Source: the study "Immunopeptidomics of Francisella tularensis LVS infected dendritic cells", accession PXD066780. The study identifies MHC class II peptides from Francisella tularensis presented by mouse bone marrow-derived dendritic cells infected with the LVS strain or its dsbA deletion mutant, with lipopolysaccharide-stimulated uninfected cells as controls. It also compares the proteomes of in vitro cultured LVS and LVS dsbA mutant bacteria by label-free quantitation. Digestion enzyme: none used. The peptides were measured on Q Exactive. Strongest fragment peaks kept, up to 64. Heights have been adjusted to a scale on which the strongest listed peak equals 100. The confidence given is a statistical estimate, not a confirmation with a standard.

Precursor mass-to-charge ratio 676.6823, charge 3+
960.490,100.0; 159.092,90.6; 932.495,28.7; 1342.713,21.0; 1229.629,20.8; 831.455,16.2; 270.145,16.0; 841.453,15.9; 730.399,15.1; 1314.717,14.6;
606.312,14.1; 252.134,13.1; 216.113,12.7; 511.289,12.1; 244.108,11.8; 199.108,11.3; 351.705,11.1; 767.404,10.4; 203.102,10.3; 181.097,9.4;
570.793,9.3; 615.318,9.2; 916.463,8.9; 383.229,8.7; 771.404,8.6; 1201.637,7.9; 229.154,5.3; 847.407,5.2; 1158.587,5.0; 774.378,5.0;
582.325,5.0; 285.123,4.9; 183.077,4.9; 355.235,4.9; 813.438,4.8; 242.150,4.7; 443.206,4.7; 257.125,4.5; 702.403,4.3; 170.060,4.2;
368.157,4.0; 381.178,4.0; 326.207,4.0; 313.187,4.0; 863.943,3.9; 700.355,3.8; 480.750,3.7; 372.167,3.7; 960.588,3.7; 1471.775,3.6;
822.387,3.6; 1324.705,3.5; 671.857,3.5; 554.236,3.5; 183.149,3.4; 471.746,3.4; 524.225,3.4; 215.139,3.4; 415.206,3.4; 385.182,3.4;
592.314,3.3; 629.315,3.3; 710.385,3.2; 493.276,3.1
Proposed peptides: {"IARQNFTEPTAIQAQGWP": 0.90}
Calculated mass: 2027.0225 Da | Explained intensity: 78% | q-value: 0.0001 | Order not fixed by the main ion series: I1-F6, P9-T10, Q13-A14, Q15-G16, W17-P18
Peak assignments: 159.092 is imm(W); 181.097 is internal PT-H2O; 199.108 is internal PT; 216.113 is internal GW-CO; 242.150 is internal IQ; 244.108 is internal GW; 252.134 is internal PTA-H2O; 257.125 is internal AQG; 270.145 is internal PTA; 313.187 is internal AIQ; 372.167 is internal QGW; 383.229 is internal PTAI; 385.182 is internal QAQG; 443.206 is internal AQGW; 471.746 is b8-H2O 2+; 480.750 is b8 2+; 511.289 is internal PTAIQ; 570.793 is b10-H2O 2+; 582.325 is internal PTAIQA; 606.312 is b11-H2O 2+; 615.318 is b11 2+; 671.857 is b12 2+; 702.403 is a6; 730.399 is b6; 771.404 is b14 2+; 813.438 is b7-H2O; 831.455 is b7; 863.943 is b16 2+; 932.495 is a8; 960.490 is b8; 1158.587 is b10; 1201.637 is a11; 1229.629 is b11; 1314.717 is a12; 1324.705 is b12-H2O; 1342.713 is b12